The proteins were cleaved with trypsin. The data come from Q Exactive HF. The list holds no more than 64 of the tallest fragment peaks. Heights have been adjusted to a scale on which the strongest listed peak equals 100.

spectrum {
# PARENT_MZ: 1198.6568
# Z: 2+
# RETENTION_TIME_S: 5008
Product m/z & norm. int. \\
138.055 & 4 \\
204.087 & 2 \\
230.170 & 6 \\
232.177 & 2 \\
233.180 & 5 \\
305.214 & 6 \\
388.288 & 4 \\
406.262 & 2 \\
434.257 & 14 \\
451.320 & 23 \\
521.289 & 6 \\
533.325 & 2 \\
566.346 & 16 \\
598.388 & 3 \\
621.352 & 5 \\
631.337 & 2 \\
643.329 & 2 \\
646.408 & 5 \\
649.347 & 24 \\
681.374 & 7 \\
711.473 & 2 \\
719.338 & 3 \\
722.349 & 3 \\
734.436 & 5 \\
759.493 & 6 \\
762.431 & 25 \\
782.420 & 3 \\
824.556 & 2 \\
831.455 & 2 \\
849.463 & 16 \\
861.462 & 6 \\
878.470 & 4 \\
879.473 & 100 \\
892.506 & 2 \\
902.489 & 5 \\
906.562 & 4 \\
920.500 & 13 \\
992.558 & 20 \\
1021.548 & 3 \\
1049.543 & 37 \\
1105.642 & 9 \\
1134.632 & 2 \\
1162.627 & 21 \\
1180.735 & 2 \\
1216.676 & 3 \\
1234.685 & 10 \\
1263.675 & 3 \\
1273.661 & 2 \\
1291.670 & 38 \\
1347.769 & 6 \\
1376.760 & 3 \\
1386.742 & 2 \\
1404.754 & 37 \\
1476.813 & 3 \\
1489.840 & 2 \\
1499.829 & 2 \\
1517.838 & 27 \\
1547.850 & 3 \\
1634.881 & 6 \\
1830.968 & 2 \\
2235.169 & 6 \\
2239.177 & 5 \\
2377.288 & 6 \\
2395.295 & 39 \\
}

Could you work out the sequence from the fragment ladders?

The neutral mass of the precursor (m/z 1198.6568, 2+) is 2395.299 Da.

In the y series, reading runs from the C-terminus and begins at water plus a proton (19.018):
y1 451.320: +432.302 = K(+304.21)
y2 566.346: +115.026 = D
y3 681.374: +115.028 = possibly D
y4 782.420: +101.046 = T
y5 879.473: +97.053 = P
y6 992.558: +113.085 = L/I
y7 1105.642: +113.084 = L/I
y8 1234.685: +129.043 = E
y9 1347.769: +113.084 = L/I
y10 1476.813: +129.044 = E
y11 1547.850: +71.037 = A
y12 1634.881: +87.031 = S
Intact peptide (MH+) less the final y ion: 761.43 = a gap, not read here

b series, reading in from the N-terminus, initial value a proton (1.007):
b1 434.257: +433.250 = E with the terminal +304.21
b2 521.289: +87.032 = S
b3 649.347: +128.058 = Q
b4 762.431: +113.084 = L/I
b5 849.463: +87.032 = S
b6 920.500: +71.037 = A
b7 1049.543: +129.043 = E
b8 1162.627: +113.084 = L/I
b9 1291.670: +129.043 = E
b10 1404.754: +113.084 = L/I
b11 1517.838: +113.084 = L/I
b? 1830.968: +313.130 = a gap, not read here
MH+ minus water minus the last b ion: 547.33 = maybe D + K(+304.21); order not shown

The steps fix (tmtpro)-ESQLSAELELLPT{115.028}DK(tmtpro), where a mass stands for residues that they leave open. Each L may be isoleucine.

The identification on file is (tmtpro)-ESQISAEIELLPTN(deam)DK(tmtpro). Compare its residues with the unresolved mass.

115.028 Da is N(deam), whose residues add up to 115.027.
The peptide's calculated mass is 2395.298 Da.

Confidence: 99%
Ions assigned:
m/z 305.214: tag ion
m/z 406.262: a1
m/z 434.257: b1
m/z 451.320: y1
m/z 521.289: b2
m/z 566.346: y2
m/z 621.352: a3
m/z 631.337: b3-H2O
m/z 649.347: b3
m/z 681.374: y3
m/z 734.436: a4
m/z 762.431: b4
m/z 782.420: y4
m/z 831.455: b5-H2O
m/z 849.463: b5
m/z 861.462: y5-H2O
m/z 879.473: y5
m/z 892.506: a6
m/z 902.489: b6-H2O
m/z 920.500: b6
m/z 992.558: y6
m/z 1021.548: a7
m/z 1049.543: b7
m/z 1105.642: y7
m/z 1134.632: a8
m/z 1162.627: b8
m/z 1216.676: y8-H2O
m/z 1234.685: y8
m/z 1263.675: a9
m/z 1273.661: b9-H2O
m/z 1291.670: b9
m/z 1347.769: y9
m/z 1376.760: a10
m/z 1386.742: b10-H2O
m/z 1404.754: b10
m/z 1476.813: y10
m/z 1489.840: a11
m/z 1499.829: b11-H2O
m/z 1517.838: b11
m/z 1547.850: y11
m/z 1634.881: y12
m/z 1830.968: b14